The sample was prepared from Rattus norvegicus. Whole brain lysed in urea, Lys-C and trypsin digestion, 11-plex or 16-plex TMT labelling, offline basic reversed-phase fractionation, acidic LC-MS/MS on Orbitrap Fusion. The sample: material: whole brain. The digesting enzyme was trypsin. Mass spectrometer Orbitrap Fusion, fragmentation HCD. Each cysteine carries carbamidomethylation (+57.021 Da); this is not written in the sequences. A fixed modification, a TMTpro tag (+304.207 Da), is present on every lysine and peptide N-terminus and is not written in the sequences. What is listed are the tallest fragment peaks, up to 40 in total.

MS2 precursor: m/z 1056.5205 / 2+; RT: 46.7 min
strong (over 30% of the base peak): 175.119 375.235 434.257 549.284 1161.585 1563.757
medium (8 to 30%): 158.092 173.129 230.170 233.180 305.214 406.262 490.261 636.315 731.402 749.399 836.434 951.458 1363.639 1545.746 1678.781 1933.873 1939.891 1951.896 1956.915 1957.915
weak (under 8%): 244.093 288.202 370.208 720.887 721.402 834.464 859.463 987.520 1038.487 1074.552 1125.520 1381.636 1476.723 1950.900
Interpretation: EDSLSDSSQQLQDSLR
Confidence: 0.99
Could also be: none found
Theoretical neutral mass: 2111.0303 Da
Error: -1.8 ppm
Share of listed intensity explained: 83%
Cleavages seen: 14 of 15
Species: Rattus norvegicus
Observed mass: 2111.026 Da
Residues the ladder does not order: L11-Q12
Fragment assignments: 375.235 = y3, 1161.585 = y10, 549.284 = b2, 1563.757 = y14, 175.119 = y1, 434.257 = b1, 951.458 = b6, 636.315 = b3, 749.399 = b4, 406.262 = a1, 1545.746 = y14-H2O, 1363.639 = y12, 305.214 = whole tag, 1678.781 = y15, 836.434 = b5, 490.261 = y4, 731.402 = y6, 158.092 = y1-NH3, 1074.552 = y9, 1125.520 = b8, 244.093 = QD internal, 721.402 = a4, 288.202 = y2, 1381.636 = b10, 1476.723 = y13, 370.208 = QQL internal, 1038.487 = b7, 987.520 = y8, 859.463 = y7